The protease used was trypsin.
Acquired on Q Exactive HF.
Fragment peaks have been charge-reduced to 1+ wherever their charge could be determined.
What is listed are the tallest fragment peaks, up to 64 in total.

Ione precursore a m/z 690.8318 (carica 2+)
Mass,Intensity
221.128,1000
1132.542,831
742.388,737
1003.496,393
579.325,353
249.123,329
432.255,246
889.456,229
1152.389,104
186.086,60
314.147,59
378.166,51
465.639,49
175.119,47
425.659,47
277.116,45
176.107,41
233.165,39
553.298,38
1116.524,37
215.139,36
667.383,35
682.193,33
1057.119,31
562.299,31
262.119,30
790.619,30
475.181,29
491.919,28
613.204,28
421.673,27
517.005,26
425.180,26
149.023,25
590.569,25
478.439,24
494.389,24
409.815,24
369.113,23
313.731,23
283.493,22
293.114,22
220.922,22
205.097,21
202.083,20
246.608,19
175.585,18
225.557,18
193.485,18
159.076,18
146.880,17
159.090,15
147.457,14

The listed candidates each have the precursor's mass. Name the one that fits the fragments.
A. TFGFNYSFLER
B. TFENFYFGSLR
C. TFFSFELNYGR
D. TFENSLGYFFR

Option B.

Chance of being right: 0.99
Ions assigned:
- 175.119: y1
- 205.097: int(FG)
- 221.128: a2
- 249.123: b2
- 262.119: int(NF)
- 277.116: int(FE)
- 378.166: b3
- 425.180: int(NFY)
- 432.255: y4
- 475.181: b4-17
- 562.299: y5-17
- 579.325: y5
- 742.388: y6
- 889.456: y7
- 1003.496: y8
- 1132.542: y9